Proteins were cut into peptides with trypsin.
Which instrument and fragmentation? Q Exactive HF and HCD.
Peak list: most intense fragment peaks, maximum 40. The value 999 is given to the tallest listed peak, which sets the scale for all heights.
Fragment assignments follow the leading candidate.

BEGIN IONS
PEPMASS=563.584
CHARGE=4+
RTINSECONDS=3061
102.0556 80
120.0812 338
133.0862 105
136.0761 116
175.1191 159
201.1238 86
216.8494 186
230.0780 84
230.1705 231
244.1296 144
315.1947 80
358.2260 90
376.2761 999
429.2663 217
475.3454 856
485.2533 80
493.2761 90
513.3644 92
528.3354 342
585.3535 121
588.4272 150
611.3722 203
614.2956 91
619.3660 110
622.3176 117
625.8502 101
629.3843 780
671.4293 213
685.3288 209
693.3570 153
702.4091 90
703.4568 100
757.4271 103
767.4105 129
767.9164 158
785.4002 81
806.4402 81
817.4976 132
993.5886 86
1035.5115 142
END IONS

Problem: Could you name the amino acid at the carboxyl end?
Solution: Lysine [K].

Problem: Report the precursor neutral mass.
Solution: (m/z − 1.00728) × 4 = 2250.307 Da.

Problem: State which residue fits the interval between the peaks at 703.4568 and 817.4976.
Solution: Observed difference: 114.0408. Matching residue: asparagine (N). Residue mass: 114.0429.

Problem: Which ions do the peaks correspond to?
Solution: imm. E = 102.0556, internal VT = 201.1238, internal ND = 230.0780, intact tag = 230.1705, b1 = 358.2260, y1 = 376.2761, b2 = 429.2663, y2 = 475.3454, internal PPGLQ = 493.2761, b3 = 528.3354, y3 = 588.4272, b4-H2O = 611.3722, internal PPGLQE = 622.3176, b4 = 629.3843, y4 = 703.4568, y5 = 817.4976, b8 = 993.5886

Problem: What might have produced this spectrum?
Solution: (tmt)-QAVTPPGLQEAINDLVK(tmt) (very high, 99%)

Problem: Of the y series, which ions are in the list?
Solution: y1, y2, y3, y4 and y5.

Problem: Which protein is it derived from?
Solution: Phosphoacetylglucosamine mutase (Pgm3, A6I1U8), residues 470 to 486.

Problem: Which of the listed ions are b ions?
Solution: b1, b2, b3, b4 and b8.